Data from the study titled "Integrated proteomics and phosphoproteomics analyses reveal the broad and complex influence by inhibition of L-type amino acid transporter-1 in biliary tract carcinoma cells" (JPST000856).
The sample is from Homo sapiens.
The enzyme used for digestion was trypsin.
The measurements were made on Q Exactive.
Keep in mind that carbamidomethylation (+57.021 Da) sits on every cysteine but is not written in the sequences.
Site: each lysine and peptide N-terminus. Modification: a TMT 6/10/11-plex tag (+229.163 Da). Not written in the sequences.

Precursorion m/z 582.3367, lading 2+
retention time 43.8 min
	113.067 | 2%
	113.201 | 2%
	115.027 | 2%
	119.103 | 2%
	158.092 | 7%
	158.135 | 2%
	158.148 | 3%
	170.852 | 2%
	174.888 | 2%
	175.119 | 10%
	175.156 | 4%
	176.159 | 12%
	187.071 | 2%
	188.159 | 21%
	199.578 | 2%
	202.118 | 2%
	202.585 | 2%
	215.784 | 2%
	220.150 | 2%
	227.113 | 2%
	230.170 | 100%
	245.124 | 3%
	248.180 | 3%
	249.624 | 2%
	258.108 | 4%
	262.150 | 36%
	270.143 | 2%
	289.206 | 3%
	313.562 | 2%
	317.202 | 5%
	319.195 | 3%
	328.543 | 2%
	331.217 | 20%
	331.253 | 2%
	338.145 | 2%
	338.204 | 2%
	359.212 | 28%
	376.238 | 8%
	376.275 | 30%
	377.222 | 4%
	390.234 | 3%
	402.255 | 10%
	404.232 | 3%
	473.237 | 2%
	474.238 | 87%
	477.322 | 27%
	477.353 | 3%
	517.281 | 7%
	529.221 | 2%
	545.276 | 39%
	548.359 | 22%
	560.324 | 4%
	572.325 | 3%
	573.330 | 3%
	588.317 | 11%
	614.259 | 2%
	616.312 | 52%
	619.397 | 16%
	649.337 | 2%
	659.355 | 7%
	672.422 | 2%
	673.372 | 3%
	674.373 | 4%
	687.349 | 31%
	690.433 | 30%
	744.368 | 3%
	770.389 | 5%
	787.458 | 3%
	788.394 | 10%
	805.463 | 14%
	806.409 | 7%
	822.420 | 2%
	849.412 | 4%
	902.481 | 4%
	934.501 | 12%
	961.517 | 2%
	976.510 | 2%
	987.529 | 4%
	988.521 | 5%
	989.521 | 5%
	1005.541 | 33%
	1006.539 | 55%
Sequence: EDAAATK
P(correct): 99%
Also possible: n/a
Monoisotopic mass: 1162.6599 Da; Error: -0.9 ppm; Intensity explained: 62%; Bond coverage: 6 of 6; Organism: Homo sapiens; Observed mass: 1162.659 Da; Residues the ladder does not order: none
Annotation: 376.275 is y1+, 477.322 is y2+, 548.359 is y3+, 619.397 is y4+, 690.433 is y5+, 805.463 is y6+, 359.212 is b1+, 474.238 is b2+, 545.276 is b3+, 616.312 is b4+, 687.349 is b5+, 788.394 is b6+, 672.422 is y5-H2O+, 770.389 is b6-H2O+, 331.217 is a1+, 517.281 is a3+, 588.317 is a4+, 659.355 is a5+, 573.330 is parent-H2O++, 187.071 is internal DA, 258.108 is internal DAA, 230.170 is tag ion